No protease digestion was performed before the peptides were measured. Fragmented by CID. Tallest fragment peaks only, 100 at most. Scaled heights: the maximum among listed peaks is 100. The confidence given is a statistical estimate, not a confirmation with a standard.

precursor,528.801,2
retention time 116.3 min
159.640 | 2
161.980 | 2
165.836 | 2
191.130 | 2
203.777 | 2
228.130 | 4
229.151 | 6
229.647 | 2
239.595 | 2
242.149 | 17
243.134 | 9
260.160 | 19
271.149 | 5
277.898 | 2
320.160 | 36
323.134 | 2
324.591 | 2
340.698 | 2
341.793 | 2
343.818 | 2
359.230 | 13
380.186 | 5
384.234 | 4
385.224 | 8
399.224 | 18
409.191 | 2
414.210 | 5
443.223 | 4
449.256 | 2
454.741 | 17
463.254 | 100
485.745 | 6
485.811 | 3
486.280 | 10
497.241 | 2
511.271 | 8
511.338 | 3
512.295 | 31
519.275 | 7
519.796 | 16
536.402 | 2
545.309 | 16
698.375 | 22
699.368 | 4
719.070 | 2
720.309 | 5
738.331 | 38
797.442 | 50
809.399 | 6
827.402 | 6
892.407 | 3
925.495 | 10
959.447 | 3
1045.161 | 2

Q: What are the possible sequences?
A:
* NRLQWVQL, probability 0.99

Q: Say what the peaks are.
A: y2 = 260.160, y3 = 359.230, y4 = 545.309, b2 = 271.149, b3 = 384.234, b4 = 512.295, b5 = 698.375, b6 = 797.442, b6^2 = 399.224, b7 = 925.495, b7^2 = 463.254, y2-18 = 242.149, y2-17 = 243.134, b7-17^2 = 454.741, prec-18^2 = 519.796

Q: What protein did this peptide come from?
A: General transcription factor 3C polypeptide 4 (GTF3C4, Q9UKN8), residues 198 to 205.